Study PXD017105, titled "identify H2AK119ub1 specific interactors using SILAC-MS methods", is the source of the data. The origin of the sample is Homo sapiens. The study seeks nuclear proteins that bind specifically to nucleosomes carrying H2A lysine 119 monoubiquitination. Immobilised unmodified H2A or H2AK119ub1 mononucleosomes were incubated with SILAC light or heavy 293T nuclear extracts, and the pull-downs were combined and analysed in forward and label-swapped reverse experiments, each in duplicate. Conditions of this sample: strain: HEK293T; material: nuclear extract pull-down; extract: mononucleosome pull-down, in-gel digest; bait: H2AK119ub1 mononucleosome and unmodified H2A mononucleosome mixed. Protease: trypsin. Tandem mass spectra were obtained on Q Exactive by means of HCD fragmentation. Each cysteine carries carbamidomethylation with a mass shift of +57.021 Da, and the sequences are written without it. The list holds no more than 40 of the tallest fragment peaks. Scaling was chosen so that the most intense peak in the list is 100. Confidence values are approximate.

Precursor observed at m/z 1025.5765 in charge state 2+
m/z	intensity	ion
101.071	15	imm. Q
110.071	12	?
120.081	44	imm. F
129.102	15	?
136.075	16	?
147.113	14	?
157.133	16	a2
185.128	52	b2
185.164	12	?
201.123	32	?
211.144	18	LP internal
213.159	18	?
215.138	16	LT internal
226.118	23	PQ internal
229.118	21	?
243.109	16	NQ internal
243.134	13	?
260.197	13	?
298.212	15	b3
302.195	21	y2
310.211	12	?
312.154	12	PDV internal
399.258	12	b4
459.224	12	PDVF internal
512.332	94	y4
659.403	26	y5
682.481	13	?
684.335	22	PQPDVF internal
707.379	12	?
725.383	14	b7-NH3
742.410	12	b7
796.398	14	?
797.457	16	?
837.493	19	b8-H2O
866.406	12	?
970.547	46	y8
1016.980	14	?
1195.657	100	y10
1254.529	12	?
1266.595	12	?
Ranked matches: {"ALLTTNQLPQPDVFPLFK(+8.01)": "99%"}
PTMs: a heavy SILAC label on K18
Elemental formula: C91[13C]6H152N20[15N]2O26
Calculated monoisotopic mass: 2049.1390 Da
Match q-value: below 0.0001
Protein match: Protein AATF (AATF, Q9NY61)